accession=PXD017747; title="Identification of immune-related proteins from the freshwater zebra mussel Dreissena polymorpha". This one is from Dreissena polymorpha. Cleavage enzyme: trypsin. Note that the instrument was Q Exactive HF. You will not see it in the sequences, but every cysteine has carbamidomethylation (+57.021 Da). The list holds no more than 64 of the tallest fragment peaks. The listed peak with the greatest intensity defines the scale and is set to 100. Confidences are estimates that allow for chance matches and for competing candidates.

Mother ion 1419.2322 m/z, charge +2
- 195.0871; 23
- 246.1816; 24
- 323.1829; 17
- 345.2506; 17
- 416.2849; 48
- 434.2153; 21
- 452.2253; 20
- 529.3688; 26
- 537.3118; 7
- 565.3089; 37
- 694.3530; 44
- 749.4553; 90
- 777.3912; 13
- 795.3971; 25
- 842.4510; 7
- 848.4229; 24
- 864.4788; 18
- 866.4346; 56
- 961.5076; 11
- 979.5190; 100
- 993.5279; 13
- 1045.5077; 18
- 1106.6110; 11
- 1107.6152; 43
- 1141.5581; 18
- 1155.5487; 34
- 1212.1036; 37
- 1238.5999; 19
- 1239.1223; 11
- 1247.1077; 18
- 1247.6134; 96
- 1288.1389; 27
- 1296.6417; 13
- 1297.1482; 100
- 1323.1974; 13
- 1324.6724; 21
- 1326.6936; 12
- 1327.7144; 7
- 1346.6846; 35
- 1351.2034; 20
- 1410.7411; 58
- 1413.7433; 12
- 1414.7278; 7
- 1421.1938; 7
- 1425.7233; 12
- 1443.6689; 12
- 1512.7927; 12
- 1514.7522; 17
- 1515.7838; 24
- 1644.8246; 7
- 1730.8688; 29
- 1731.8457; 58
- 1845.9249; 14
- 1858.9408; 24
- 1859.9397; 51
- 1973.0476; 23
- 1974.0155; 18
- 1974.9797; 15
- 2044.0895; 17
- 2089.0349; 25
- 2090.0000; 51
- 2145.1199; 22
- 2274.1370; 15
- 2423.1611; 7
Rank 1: HGKEIETAIKSETSGYLEDGYLAVVK (confidence 99%)
Modified residues: none
Molecular formula: C126H201N31O43
Monoisotopic mass: 2836.4495 Da
Error: +0.1 ppm
Explained intensity: 56%
Bond coverage: 19 of 25
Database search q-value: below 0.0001
Taxon: Dreissena polymorpha
Residues the ladder does not order: H1-G2, S11-T13, G15-Y16, G20-Y21, V25-K26
Fragment assignments: b2 at 195.0871 | y2 at 246.1816 | b3 at 323.1829 | y3 at 345.2506 | y4 at 416.2849 | b4-18 at 434.2153 | b4 at 452.2253 | y5 at 529.3688 | a5 at 537.3118 | b5 at 565.3089 | b6 at 694.3530 | y7 at 749.4553 | b7-18 at 777.3912 | b7 at 795.3971 | b8-18 at 848.4229 | y8 at 864.4788 | b8 at 866.4346 | b9-18 at 961.5076 | b9 at 979.5190 | y9 at 993.5279 | y10 at 1106.6110 | b10 at 1107.6152 | b23-17(2+) at 1238.5999 | b23(2+) at 1247.1077 | b24-17(2+) at 1288.1389 | b24(2+) at 1296.6417 | y12 at 1326.6936 | y13 at 1413.7433 | y16 at 1730.8688 | b16 at 1731.8457 | y17 at 1858.9408 | y17 iso1 at 1859.9397 | b19 at 2089.0349